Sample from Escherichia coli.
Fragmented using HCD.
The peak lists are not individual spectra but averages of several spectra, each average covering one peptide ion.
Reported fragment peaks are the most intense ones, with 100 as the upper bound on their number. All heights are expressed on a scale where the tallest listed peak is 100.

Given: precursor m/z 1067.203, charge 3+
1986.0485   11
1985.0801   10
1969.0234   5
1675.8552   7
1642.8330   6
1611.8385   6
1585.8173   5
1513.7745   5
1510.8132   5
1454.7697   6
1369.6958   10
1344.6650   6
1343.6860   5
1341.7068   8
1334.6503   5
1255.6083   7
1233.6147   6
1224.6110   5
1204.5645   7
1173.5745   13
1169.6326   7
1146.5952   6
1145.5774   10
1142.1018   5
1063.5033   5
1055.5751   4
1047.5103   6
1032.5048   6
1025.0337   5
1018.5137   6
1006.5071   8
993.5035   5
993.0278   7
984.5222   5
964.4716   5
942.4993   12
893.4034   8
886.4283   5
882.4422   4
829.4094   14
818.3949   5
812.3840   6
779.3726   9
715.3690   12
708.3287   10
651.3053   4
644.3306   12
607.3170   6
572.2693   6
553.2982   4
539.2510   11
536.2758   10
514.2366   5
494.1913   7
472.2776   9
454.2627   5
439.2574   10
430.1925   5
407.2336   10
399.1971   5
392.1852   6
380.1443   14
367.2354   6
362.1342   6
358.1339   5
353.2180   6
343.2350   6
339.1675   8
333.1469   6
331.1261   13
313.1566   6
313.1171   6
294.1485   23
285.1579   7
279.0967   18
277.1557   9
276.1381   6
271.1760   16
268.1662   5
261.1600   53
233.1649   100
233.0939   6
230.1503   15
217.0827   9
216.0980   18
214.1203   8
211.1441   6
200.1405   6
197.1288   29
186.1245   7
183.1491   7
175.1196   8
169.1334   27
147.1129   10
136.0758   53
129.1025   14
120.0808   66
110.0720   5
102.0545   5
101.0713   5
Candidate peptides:
1. FLYDTNVGAGLPVIENLQNLLNAGDELM(ox)K with a sodium ion in place of a proton (+21.982 Da) (unlocalised): firm, 99%
From protein: Bifunctional aspartokinase/homoserine dehydrogenase 1 (thrA, P00561)
Residues: 603-631
Fragment ions: 147.1129 y1 +K | 294.1485 y2 +M(ox) | 407.2336 y3 +L | 536.2758 y4 +E | 651.3053 y5 +D | 708.3287 y6 +G | 779.3726 y7 +A | 893.4034 y8 +N | 1006.5071 y9 +L | 1233.6147 y11 +NL | 261.1600 b2 +FL | 1173.5745 b11 | 1369.6958 b13 +PV | 1611.8385 b15 +IE | 129.1025 y1-H2O | 230.1503 y2-CH4SO | 276.1381 y2-H2O | 343.2350 y3-CH4SO | 472.2776 y4-CH4SO | 644.3306 y6-CH4SO | 715.3690 y7-CH4SO | 829.4094 y8-CH4SO | 942.4993 y9-CH4SO | 1055.5751 y10-CH4SO | 1169.6326 y11-CH4SO | 1343.6860 y12-H2O | 1344.6650 y12-NH3 | 233.1649 a2 | 1145.5774 a11 | 268.1662 internal GLP | 285.1579 internal VGAG | 358.1339 internal NAGD | 367.2354 internal GLPV | 439.2574 internal PVIE | 553.2982 internal PVIEN | 101.0713 imm. Q | 102.0545 imm. E | 120.0808 imm. F | 136.0758 imm. Y | 1146.5952 a11 M+1